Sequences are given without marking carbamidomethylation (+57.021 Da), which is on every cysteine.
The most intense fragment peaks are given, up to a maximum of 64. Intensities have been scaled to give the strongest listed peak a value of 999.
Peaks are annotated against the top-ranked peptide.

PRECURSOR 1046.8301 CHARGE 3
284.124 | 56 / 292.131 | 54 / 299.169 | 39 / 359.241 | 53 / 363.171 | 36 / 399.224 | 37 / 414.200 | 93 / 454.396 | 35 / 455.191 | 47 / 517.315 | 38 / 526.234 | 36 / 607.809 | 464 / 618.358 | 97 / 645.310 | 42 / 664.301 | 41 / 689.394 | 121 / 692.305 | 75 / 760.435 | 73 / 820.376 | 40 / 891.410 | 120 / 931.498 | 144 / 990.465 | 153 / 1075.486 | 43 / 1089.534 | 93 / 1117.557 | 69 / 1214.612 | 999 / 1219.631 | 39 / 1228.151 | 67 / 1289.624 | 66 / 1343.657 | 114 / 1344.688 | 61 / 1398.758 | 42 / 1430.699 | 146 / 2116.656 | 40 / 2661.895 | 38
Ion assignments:
- 359.241: y(3)+
- 517.315: y(5)+
- 618.358: y(6)+
- 689.394: y(7)+
- 760.435: y(8)+
- 931.498: y(10)+
- 1117.557: y(12)+
- 1214.612: y(13)+
- 607.809: y(13)++
- 1343.657: y(14)+
- 1430.699: y(15)+
- 299.169: b(3)+
- 414.200: b(4)+
- 692.305: b(6)+
- 820.376: b(7)+
- 891.410: b(8)+
- 990.465: b(9)+
- 1089.534: b(10)+
- 1289.624: b(12)+
- 284.124: PAD internal
- 292.131: YQ internal
- 399.224: AVVE internal
- 455.191: PADGN internal
Suggested sequence: NIADMFQAVVEAYQQSEPADGNAATSAALR
Estimated probability: 0.99
Lower-ranked matches: none
Calculated monoisotopic mass: 3137.4724 Da | Mass error: -1.2 ppm | Bonds covered: 18 of 29 | Source protein: Restriction/modification enzyme (MXAN_1808, Q1DBB9) | Position in protein: 494-523 | Measured neutral mass: 3137.468 Da

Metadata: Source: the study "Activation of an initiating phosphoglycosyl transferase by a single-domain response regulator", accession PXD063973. Sample from Myxococcus xanthus DK 1622. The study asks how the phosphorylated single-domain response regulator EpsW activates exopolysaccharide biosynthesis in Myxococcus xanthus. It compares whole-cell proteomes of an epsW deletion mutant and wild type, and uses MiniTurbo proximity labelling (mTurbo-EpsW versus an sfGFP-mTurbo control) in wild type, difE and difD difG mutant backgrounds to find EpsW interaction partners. Sample details: strain: DK1622 background; material: cells. Enzyme: trypsin. Note that the data were acquired on Orbitrap Exploris 480 with HCD fragmentation.